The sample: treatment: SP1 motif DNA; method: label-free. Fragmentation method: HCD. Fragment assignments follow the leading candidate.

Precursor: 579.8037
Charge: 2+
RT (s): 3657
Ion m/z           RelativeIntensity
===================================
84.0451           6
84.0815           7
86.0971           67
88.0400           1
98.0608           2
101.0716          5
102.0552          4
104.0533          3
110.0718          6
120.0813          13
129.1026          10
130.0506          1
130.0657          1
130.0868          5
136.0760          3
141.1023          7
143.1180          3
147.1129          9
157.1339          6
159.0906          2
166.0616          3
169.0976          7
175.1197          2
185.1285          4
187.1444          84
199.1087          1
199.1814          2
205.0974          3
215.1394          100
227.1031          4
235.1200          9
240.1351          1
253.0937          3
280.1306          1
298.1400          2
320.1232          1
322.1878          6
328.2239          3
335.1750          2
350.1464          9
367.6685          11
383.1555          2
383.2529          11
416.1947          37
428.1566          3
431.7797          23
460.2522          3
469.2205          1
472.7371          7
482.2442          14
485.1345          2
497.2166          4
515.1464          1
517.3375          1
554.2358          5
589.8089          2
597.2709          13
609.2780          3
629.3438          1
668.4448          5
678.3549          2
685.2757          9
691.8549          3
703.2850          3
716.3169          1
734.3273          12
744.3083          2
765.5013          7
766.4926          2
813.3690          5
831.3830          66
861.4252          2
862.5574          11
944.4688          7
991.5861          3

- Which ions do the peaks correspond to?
  147.1129 (y1); 335.1750 (y3); 482.2442 (y4); 597.2709 (y5); 734.3273 (y6); 367.6685 (y6++); 831.3830 (y7); 416.1947 (y7++); 944.4688 (y8); 472.7371 (y8++); 215.1394 (b2); 328.2239 (b3); 129.1026 (y1-H2O); 130.0868 (y1-NH3); 716.3169 (y6-H2O); 813.3690 (y7-H2O); 187.1444 (a2); 205.0974 (FG internal); 235.1200 (PH internal); 253.0937 (HD internal); 320.1232 (DFG internal); 350.1464 (PHD internal); 497.2166 (PHDF internal); 554.2358 (PHDFG internal); 685.2757 (PHDFGM internal); 84.0815 (immonium K-NH3); 86.0971 (immonium L/I); 88.0400 (immonium D); 104.0533 (immonium M); 110.0718 (immonium H); 120.0813 (immonium F)

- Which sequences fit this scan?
  TLIPHDFGMK
How sure: firm

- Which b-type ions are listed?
  b2 and b3.

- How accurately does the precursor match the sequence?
  Calc. m/z 579.8024, error +2.2 ppm.

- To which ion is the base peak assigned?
  At m/z 215.1394: b2, corresponding to the first 2 residues (TL), charge 1+.

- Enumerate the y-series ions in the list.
  y1, y3, y4, y5, y6, y7 and y8.